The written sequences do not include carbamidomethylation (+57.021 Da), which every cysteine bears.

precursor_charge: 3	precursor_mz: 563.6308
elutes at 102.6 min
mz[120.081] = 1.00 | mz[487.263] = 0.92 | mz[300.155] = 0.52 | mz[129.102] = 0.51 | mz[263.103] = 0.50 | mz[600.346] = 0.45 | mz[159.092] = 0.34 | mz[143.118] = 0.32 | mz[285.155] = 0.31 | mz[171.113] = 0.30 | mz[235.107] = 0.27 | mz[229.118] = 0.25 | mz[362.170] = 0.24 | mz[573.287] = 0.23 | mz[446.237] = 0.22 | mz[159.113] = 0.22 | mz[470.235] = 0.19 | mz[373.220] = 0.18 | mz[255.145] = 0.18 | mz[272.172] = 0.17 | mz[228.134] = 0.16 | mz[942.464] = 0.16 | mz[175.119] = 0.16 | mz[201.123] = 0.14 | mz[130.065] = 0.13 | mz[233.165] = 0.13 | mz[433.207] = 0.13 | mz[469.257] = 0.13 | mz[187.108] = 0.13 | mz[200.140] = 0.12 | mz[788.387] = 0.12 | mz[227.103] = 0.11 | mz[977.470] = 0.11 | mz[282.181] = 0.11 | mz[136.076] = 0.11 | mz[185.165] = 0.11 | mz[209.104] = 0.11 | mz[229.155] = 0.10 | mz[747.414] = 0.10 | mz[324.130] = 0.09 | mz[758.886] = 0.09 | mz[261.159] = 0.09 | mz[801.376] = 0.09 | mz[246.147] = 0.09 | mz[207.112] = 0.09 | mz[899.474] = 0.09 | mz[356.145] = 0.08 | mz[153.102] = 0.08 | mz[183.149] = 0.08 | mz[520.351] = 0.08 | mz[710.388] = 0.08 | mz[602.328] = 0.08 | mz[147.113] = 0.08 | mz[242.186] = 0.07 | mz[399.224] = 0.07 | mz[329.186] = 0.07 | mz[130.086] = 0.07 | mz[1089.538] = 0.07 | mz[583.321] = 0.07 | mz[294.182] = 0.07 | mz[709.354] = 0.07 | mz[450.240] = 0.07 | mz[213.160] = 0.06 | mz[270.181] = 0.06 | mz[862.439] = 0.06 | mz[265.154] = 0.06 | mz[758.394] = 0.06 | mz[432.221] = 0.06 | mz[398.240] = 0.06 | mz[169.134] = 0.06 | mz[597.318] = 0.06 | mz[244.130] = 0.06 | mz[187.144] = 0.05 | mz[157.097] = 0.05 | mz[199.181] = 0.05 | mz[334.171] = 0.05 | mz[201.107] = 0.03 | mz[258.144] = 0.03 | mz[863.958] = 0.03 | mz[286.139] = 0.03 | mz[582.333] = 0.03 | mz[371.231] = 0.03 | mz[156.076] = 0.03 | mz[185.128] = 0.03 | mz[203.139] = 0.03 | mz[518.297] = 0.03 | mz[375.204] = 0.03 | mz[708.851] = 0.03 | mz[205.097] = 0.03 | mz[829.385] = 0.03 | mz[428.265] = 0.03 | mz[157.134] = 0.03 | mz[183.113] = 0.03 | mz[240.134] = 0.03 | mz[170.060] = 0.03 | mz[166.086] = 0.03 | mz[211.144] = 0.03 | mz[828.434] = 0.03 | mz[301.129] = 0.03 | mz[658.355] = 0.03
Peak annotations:
- y1+ +R, 175.119
- y2+ +P, 272.172
- y3+ +T, 373.220
- y4+ +N, 487.263
- y4++, 244.130
- y5+ +L, 600.346
- y6+ +F, 747.414
- y7+ +D, 862.439
- y8+ +D, 977.470
- y13++, 788.387
- b2+ +LK, 242.186
- b3+ +W, 428.265
- b8+, 942.464
- b9+ +F, 1089.538
- b12++ +LNT, 709.354
- y2-NH3+, 255.145
- y4-H2O+, 469.257
- y4-NH3+, 470.235
- y5-H2O+, 582.333
- y5-NH3+, 583.321
- internal NGL, 285.155
- internal GLD, 286.139
- internal FLN, 375.204
- imm(F), 120.081
- imm(W), 159.092
Best candidate: LKWNGLDDFLNTPR
Confidence: near certain, 99%
Alternative assignments: none close
Mods: none
Formula: C77H117N21O22
Mass error: +1.4 ppm
Matched intensity: 39%
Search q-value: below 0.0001
Protein match: Carboxypeptidase (NEMVEDRAFT_v1g136284, A7SX44)
Species: Nematostella vectensis
Stretches of unproven order: N4-L6

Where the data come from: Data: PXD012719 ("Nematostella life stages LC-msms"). Source species: Nematostella vectensis. The peptides come from proteins digested with trypsin. Spectra were recorded on Q Exactive using HCD fragmentation.